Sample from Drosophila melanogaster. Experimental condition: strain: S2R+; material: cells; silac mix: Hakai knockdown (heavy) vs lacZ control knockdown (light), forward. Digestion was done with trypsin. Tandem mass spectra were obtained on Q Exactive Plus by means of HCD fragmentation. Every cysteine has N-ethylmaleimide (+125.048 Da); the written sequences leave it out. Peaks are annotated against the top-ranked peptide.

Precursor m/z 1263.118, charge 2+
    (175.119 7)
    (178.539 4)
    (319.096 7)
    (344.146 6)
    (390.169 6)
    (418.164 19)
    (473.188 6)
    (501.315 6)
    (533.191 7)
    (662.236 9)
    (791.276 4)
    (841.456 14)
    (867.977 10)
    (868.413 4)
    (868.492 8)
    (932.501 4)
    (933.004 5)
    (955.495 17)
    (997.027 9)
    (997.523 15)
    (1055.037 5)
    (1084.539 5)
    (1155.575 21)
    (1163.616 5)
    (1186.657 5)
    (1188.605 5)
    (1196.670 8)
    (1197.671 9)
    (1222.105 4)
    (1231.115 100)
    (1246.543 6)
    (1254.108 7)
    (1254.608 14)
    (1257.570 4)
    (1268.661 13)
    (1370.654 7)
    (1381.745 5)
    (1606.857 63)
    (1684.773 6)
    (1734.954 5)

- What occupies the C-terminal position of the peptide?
  Arginine, symbol R.

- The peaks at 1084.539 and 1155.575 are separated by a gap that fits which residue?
  Here the gap is 71.036, a match for alanine (A) with its residue mass of 71.037.

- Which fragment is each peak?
  y1 +R (175.119) | y4 +NVI (501.315) | y7 +PNE (841.456) | y8 +N (955.495) | y9 +E (1084.539) | y10 +A (1155.575) | y11 +I (1268.661) | y12 +I (1381.745) | y14 +PQ (1606.857) | y15 +K (1734.954) | y15(2+) (867.977) | y16(2+) +E (932.501) | y17(2+) +E (997.027) | b2 +(ac)-M(ox)E (319.096) | b3 +V (418.164) | b4 +D (533.191) | b5 +E (662.236) | b6 +E (791.276) | b10 (1257.570) | b11 +I (1370.654) | b14 +AEN (1684.773) | a3 (390.169) | parent-CH4SO(2+) (1231.115) | parent-H2O(2+) (1254.108) | parent-NH3(2+) (1254.608) | internal EVD (344.146) | internal EVDE (473.188) | y16(2+) 13C (933.004) | y17(2+) 13C (997.523)

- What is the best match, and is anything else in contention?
  1) (ac)-M(ox)EVDEEKPQIIAENPNENVIR [0.99]